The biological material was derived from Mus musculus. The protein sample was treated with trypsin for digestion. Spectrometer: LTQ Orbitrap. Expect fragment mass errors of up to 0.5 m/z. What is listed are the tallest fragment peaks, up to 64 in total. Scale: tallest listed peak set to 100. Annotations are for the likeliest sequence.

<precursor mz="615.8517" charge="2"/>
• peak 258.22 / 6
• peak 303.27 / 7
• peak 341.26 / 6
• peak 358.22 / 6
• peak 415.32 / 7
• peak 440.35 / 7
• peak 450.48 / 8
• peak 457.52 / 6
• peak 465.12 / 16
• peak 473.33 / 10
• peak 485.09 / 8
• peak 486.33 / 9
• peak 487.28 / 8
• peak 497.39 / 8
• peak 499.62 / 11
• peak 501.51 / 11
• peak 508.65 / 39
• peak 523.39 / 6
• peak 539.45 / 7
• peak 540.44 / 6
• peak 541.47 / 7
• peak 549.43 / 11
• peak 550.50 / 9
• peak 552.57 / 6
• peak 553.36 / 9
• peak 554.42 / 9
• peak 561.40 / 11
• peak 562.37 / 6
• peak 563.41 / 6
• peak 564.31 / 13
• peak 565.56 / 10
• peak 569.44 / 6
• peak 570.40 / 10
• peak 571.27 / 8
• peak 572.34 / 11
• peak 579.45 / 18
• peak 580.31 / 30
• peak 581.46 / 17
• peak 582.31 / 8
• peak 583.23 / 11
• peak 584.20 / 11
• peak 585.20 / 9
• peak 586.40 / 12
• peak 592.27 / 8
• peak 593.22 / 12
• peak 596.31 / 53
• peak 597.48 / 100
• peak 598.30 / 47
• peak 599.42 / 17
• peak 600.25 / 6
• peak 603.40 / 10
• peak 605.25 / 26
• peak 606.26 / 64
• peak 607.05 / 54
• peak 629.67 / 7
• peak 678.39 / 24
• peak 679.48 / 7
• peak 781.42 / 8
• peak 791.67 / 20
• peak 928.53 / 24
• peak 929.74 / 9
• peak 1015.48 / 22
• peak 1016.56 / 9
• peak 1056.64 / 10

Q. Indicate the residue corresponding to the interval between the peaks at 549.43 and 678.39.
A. They sit 128.96 apart, and that matches glutamate (E) (residue mass 129.04).

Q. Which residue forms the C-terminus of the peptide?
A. It is arginine (R).

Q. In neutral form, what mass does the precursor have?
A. The m/z less the proton mass (1.00728), all multiplied by 2, is 1229.689 Da.

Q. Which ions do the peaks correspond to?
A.
mz,ion
440.35,b4
450.48,y3
508.65,y8 2+
549.43,y4
553.36,b5
572.34,y9 2+
678.39,y5
679.48,y5 13C
781.42,b7
928.53,y7 or b8
1015.48,y8
1016.56,y8 13C
1056.64,b9

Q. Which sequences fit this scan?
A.
1. SKSHIEVFKR: 99%

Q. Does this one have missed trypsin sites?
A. The number of missed sites is 2: after K2 and K9.

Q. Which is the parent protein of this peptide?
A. Alpha-N-acetylgalactosaminidase (Naga, Q9QWR8), residues 320 to 329.